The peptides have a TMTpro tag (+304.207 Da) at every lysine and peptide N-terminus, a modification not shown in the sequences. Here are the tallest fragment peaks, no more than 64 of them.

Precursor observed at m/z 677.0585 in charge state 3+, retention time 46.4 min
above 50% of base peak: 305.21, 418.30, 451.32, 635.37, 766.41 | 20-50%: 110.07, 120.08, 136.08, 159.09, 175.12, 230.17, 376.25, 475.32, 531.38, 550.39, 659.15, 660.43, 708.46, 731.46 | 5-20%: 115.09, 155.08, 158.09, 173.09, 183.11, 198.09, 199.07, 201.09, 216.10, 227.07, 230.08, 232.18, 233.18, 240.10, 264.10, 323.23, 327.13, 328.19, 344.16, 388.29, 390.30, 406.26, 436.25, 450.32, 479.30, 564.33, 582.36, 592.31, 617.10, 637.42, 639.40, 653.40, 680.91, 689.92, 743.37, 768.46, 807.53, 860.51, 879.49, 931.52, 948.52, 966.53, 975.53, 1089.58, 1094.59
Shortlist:
- TSAAMLSQQVASVK	very high
Modified residues: only the fixed ones; Molecular formula: C75[13C]14H155N19[15N]4O27S; Explained intensity: 36%; Bonds covered: 12 of 13; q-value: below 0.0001; Protein's organism: Homo sapiens; Stretches of unproven order: S2-A3
Explained peaks: 305.21 -> cleaved tag | 344.16 -> int(SQQ) | 406.26 -> b(1) | 451.32 -> y(1) | 550.39 -> y(2) | 564.33 -> b(3) | 635.37 -> b(4) | 637.42 -> y(3) | 708.46 -> y(4) | 766.41 -> b(5) | 807.53 -> y(5) | 879.49 -> b(6) | 948.52 -> b(7)-H2O | 966.53 -> b(7) | 1094.59 -> b(8)

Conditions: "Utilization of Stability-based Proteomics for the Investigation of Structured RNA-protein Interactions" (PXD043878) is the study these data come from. Derived from Homo sapiens. Sample details: strain: LNCaP; material: nuclear lysate. Proteins were subjected to digestion with trypsin. Fragmentation: HCD; instrument: Orbitrap Exploris 480.